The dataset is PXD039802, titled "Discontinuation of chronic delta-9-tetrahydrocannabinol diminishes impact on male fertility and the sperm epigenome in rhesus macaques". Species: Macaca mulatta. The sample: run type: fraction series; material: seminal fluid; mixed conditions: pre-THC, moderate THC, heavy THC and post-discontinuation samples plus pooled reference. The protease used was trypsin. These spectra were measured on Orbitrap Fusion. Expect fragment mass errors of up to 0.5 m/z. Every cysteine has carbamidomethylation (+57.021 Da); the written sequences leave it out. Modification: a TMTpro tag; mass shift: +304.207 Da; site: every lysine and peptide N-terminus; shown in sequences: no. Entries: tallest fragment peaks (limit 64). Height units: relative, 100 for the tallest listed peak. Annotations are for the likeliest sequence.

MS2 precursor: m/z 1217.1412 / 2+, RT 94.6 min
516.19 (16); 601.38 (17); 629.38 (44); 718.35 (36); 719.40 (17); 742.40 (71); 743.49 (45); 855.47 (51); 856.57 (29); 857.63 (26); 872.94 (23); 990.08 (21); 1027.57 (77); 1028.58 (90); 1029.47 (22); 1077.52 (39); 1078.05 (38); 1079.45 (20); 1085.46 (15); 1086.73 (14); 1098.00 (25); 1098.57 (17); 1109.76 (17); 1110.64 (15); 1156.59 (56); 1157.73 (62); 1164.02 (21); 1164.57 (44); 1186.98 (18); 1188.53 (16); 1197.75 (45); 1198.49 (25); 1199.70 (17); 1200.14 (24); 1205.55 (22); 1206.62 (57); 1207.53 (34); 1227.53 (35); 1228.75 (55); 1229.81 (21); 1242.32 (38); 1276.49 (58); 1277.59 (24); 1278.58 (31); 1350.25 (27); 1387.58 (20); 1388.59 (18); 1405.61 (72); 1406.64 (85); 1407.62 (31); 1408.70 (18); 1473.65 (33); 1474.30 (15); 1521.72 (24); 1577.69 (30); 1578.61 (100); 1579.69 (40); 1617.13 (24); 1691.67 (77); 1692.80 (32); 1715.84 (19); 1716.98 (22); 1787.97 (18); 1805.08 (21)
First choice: no peptide assigned